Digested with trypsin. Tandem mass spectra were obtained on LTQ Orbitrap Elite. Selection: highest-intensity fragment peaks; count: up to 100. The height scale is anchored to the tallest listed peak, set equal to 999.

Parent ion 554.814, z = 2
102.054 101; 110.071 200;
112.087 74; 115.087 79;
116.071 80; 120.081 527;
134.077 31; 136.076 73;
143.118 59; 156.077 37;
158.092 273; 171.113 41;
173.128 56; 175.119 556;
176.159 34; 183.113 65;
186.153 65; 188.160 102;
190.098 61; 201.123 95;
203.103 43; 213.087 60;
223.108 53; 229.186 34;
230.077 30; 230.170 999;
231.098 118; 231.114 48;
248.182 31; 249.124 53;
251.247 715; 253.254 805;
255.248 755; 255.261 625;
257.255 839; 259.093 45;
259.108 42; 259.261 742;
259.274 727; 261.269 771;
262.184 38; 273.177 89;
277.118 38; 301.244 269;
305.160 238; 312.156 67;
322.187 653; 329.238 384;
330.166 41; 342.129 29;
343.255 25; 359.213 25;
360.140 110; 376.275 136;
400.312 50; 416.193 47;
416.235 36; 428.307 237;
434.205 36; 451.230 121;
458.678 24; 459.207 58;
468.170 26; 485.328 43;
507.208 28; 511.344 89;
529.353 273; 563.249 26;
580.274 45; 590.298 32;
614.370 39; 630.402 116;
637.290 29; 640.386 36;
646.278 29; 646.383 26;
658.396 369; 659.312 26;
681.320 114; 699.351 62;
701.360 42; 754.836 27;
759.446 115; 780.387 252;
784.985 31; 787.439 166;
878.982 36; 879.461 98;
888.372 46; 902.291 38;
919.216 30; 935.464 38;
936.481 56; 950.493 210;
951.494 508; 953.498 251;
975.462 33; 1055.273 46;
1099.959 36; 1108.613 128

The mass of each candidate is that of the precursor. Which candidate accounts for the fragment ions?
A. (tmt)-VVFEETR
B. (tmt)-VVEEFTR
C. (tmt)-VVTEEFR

(tmt)-VVTEEFR, choice C.

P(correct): 99%
Labelled peaks: y1 = 175.119, y2 = 322.187, y3 = 451.230, y4 = 580.274, y5 = 681.320, y6 = 780.387, b1 = 329.238, b2 = 428.307, b3 = 529.353, b4 = 658.396, b5 = 787.439, y1-NH3 = 158.092, y2-NH3 = 305.160, y3-NH3 = 434.205, y4-NH3 = 563.249, b3-H2O = 511.344, b4-H2O = 640.386, a1 = 301.244, a2 = 400.312, a4 = 630.402, a5 = 759.446, prec = 1108.613, int. VTE-H2O = 312.156, int. VTE = 330.166, int. TEE-H2O = 342.129, int. TEE = 360.140, int. VTEE = 459.207, int. TEEF = 507.208, imm. E = 102.054, imm. R-NH3 = 112.087, imm. F = 120.081, whole tag = 230.170